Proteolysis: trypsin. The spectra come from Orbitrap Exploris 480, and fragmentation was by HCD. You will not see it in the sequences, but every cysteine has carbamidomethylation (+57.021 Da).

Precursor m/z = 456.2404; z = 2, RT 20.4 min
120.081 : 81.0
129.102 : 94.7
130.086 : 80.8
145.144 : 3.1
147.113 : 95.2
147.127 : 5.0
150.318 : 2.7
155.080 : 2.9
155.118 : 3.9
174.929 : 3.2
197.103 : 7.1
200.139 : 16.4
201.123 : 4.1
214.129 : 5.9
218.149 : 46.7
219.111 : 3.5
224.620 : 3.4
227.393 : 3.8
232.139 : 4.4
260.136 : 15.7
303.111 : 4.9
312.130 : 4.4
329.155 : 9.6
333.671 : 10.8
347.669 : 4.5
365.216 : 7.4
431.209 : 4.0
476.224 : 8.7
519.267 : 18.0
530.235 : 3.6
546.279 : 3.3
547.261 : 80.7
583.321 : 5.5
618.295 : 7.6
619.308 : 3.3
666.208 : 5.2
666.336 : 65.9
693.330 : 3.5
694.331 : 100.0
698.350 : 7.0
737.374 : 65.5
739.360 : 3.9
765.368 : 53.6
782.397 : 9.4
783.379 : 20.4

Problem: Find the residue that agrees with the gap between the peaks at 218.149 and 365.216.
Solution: They sit 147.067 apart, and that matches phenylalanine (F) (residue mass 147.068).

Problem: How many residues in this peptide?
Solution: The peptide is 8 residues long.

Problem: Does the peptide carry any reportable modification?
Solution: No, there is none to report.

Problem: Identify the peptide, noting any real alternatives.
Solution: GRDFAFAK (0.99)

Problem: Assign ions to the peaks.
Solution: 120.081 [F immonium], 129.102 [y1-H2O], 130.086 [y1-NH3], 147.113 [y1], 197.103 [b2-NH3], 200.139 [y2-H2O], 201.123 [y2-NH3], 214.129 [b2], 218.149 [y2], 219.111 [int FA], 312.130 [b3-NH3], 329.155 [b3], 347.669 [b6 2+], 365.216 [y3], 476.224 [b4], 519.267 [a5], 530.235 [b5-NH3], 547.261 [b5], 583.321 [y5], 666.336 [a6], 694.331 [b6], 698.350 [y6], 737.374 [a7], 765.368 [b7]

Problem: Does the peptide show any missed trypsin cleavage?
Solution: Number missed: 1, directly after R2.

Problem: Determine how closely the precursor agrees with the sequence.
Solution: The m/z should be 456.2403 in theory, so the error is +0.2 ppm.

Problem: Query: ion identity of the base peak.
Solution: At m/z 694.331 the ion is b6, which denotes the first 6 residues (GRDFAF), charge 1+.

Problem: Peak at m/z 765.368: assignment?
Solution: Identity of m/z 765.368: b7 - the first 7 residues (GRDFAFA), charge 1+.